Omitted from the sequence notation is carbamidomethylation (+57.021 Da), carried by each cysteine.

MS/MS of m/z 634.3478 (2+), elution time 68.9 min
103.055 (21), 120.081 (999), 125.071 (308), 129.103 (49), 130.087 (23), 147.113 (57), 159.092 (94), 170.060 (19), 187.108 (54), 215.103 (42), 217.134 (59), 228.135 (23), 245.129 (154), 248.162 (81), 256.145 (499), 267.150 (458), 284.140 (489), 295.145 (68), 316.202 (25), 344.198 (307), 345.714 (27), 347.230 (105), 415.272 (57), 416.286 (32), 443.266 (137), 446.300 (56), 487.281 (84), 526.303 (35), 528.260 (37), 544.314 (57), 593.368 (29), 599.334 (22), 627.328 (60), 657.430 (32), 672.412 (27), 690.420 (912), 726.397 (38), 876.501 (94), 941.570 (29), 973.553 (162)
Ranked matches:
  FFPWPFVVTK: 99%
Modifications: none
Chemical formula: C68H90N12O12
Share of listed intensity explained: 88%
Cleavages seen: 8 of 9
Precursor neutral mass: 1266.681 Da
Annotation:
147.113: y1
248.162: y2
347.230: y3
446.300: y4
593.368: y5
690.420: y6
345.714: y6^2
876.501: y7
973.553: y8
487.281: y8^2
295.145: b2
129.103: y1-H2O
130.087: y1-NH3
672.412: y6-H2O
267.150: a2
217.134: int FP-CO
245.129: int FP
256.145: int PW-CO
284.140: int PW
344.198: int PFV
443.266: int PFVV
528.260: int FPWP
544.314: int PFVVT
627.328: int PWPFV
726.397: int PWPFVV
120.081: immonium F
159.092: immonium W

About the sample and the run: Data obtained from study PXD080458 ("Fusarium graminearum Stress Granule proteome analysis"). Taxon: Fusarium graminearum. The peptides come from proteins digested with trypsin. Analysis was carried out on Q Exactive.